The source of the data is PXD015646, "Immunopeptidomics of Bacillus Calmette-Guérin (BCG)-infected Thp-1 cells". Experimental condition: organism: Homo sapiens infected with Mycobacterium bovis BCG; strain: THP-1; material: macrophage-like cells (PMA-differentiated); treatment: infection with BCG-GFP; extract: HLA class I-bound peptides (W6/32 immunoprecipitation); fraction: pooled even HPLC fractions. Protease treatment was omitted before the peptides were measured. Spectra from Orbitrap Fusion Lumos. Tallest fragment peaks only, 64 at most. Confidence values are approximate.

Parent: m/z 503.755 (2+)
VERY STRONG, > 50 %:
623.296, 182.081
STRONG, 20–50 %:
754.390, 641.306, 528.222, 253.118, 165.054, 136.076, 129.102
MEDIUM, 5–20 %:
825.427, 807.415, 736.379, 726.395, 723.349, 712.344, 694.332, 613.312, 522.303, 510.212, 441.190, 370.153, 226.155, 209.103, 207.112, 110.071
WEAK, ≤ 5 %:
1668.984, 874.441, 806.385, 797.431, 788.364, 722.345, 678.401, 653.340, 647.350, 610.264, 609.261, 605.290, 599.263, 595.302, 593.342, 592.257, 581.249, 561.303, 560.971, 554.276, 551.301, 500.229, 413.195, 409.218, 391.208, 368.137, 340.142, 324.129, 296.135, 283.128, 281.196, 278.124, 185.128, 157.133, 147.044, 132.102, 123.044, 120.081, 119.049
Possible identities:
1. TMHASILAY, 0.99
PTMs: none
Formula: C45H71N11O13S
Theoretical neutral mass: 1005.4954 Da
Cleavages seen: 6 of 8
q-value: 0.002
Protein: Exportin-1 (XPO1, O14980)
Location: 940-948
Measured neutral mass: 1005.495 Da
Order not fixed by the main ion series: T1-H3
Matched peaks:
* 110.071 = H immonium
* 136.076 = Y immonium
* 157.133 = internal LA-CO
* 182.081 = y1
* 185.128 = internal LA
* 209.103 = internal HA
* 253.118 = y2
* 278.124 = internal HAS-H2O
* 296.135 = internal HAS
* 340.142 = internal MHA
* 370.153 = b3
* 409.218 = internal HASI
* 413.195 = a4
* 441.190 = b4
* 500.229 = a5
* 510.212 = b5-H2O
* 528.222 = b5
* 613.312 = a6
* 623.296 = b6-H2O
* 641.306 = b6
* 726.395 = a7
* 736.379 = b7-H2O
* 754.390 = b7
* 797.431 = a8
* 807.415 = b8-H2O
* 825.427 = b8